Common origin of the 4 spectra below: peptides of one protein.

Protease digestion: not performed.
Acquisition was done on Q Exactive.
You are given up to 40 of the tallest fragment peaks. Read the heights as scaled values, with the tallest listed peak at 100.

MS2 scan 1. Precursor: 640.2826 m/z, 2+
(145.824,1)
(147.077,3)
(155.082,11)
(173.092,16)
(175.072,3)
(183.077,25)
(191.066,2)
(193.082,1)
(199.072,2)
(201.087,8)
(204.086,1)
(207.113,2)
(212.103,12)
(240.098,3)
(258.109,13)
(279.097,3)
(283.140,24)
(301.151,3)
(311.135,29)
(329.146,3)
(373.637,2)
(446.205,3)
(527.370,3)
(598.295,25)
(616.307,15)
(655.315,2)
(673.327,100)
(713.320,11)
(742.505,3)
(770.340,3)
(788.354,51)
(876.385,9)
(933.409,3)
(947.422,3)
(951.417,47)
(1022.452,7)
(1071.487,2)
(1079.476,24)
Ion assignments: int. GP at 155.082, a2 at 173.092, b2-H2O at 183.077, y2 at 191.066, b2 at 201.087, b3-H2O at 240.098, b3 at 258.109, int. YD at 279.097, a4 at 301.151, b4-H2O at 311.135, b4 at 329.146, y6-H2O at 598.295, y6 at 616.307, y7-H2O at 655.315, y7 at 673.327, y8-H2O at 770.340, y8 at 788.354, y9-H2O at 933.409, y9 at 951.417, y10 at 1022.452, b11-H2O at 1071.487, y11 at 1079.476
Call: EAGAYDGPRTADG (confidence 0.99)

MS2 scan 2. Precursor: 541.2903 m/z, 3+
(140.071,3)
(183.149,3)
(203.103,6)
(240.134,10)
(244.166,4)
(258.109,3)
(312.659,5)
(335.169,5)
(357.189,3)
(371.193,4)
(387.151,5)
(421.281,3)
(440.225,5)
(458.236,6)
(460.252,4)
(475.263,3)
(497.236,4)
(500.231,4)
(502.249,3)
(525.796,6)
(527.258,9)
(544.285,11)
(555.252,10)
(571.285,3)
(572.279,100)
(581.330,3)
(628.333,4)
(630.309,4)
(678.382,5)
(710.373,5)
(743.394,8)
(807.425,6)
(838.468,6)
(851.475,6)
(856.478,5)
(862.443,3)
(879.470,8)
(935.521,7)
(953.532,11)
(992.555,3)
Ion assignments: y2 at 244.166, int. QE at 258.109, b6 2+ at 335.169, b3 at 357.189, int. IQE at 371.193, int. QEE at 387.151, int. PPII at 421.281, b4-H2O at 440.225, b4 at 458.236, y4 at 502.249, y9 2+ at 525.796, a5 at 544.285, b5-NH3 at 555.252, b5 at 572.279, int. PIIQE at 581.330, y5 at 630.309, int. PPIIQE at 678.382, int. PIIQEE at 710.373, y6 at 743.394, y7-H2O at 838.468, a8 at 851.475, y7 at 856.478, b8-NH3 at 862.443, b8 at 879.470, y8-H2O at 935.521, y8 at 953.532, b9 at 992.555
Call: REATNPPIIQEEKP (confidence 0.99)

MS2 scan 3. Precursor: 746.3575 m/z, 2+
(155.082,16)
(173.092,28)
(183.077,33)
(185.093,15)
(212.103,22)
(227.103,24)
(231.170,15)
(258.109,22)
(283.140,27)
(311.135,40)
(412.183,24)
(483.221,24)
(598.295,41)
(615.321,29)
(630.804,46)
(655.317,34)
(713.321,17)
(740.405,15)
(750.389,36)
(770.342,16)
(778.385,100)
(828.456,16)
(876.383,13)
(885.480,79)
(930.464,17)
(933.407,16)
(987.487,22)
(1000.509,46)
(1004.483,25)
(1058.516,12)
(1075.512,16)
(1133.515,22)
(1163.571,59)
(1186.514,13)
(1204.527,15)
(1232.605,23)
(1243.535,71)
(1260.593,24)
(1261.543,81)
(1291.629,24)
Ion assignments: int. GP at 155.082, a2 at 173.092, b2-H2O at 183.077, y2 at 231.170, b3 at 258.109, b4-H2O at 311.135, int. PRTADG at 598.295, y8 at 828.456, y9 at 885.480, y10 at 1000.509, y11 at 1163.571, b12-H2O at 1186.514, b12 at 1204.527, b13-H2O at 1243.535, b13 at 1261.543, y13 at 1291.629
Call: EAGAYDGPRTADGIV (confidence 0.99)

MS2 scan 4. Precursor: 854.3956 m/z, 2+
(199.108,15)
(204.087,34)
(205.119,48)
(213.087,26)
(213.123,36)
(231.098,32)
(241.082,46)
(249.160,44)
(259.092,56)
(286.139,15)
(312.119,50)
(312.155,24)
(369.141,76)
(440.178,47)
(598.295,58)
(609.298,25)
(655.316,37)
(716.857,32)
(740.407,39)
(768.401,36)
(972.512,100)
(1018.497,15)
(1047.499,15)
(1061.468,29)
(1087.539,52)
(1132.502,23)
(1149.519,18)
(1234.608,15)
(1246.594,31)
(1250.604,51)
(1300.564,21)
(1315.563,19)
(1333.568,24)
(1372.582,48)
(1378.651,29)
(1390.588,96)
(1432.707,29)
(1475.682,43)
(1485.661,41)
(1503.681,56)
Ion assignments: y2 at 205.119, a2 at 231.098, b2-H2O at 241.082, b2 at 259.092, int. DGI at 286.139, b3-H2O at 312.119, b4-H2O at 369.141, b5-H2O at 440.178, int. PRTADG at 598.295, y10 at 972.512, y11 at 1087.539, y12 at 1250.604, b13-H2O at 1315.563, b13 at 1333.568, b14-H2O at 1372.582, y14 at 1378.651, b14 at 1390.588, a15 at 1475.682, b15-H2O at 1485.661, b15 at 1503.681
Call: EEAGAYDGPRTADGIVS (confidence 0.99)

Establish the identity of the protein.
Protein disulfide-isomerase A3 (Pdia3, P27773, Mus musculus).

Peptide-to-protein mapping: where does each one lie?
EEAGAYDGPRTADGIVS (110-126), EAGAYDGPRTADG (111-123), EAGAYDGPRTADGIV (111-125), REATNPPIIQEEKP (482-495).

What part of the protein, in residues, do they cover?
31 of 505 residues, which is 6%.